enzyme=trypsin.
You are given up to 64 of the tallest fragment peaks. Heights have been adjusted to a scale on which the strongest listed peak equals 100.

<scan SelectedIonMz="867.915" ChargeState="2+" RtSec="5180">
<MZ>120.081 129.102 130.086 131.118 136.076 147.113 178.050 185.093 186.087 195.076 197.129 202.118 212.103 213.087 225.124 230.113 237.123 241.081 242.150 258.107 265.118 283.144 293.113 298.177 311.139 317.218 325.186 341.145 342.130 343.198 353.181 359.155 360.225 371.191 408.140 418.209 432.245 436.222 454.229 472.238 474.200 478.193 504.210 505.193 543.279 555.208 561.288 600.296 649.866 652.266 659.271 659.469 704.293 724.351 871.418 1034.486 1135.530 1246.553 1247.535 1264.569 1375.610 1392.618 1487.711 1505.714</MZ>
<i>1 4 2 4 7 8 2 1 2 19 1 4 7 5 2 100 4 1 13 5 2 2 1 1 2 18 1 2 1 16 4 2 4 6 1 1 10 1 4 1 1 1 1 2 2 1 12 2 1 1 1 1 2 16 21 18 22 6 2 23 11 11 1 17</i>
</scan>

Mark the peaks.
mz,ion
120.08,imm F
129.10,y1-H2O
130.09,y1-NH3
136.08,imm Y
147.11,y1
202.12,a2
212.10,b2-H2O
213.09,b2-NH3
230.11,b2
237.12,internal TY-CO
242.15,internal QL
258.11,internal QE
265.12,internal TY
283.14,internal YF-CO
293.11,internal YE
311.14,internal YF
317.22,y3
325.19,b3-H2O
341.15,internal QET-H2O
343.20,b3
353.18,internal LQE-H2O
359.16,internal QET
371.19,internal LQE
408.14,internal YED
432.25,y4
454.23,b4-NH3
472.24,internal LQET
474.20,internal YFY
543.28,y5-H2O
555.21,internal FYED
561.29,y5
600.30,b5
724.35,y6
871.42,y7
1034.49,y8
1135.53,y9
1246.55,y10-H2O
1247.54,y10-NH3
1264.57,y10
1375.61,y11-NH3
1392.62,y11
1487.71,y12-H2O
1505.71,y12

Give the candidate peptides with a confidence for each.
TQLQETYFYEDGLK
Confidence in the match: very strong

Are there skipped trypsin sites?
Count: 0.

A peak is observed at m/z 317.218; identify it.
m/z 317.218 is due to y3, that is, the last 3 residues (GLK), charge 1+.

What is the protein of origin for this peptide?
DNA gyrase subunit B (gyrB, P55992, Helicobacter pylori), residues 210 to 223.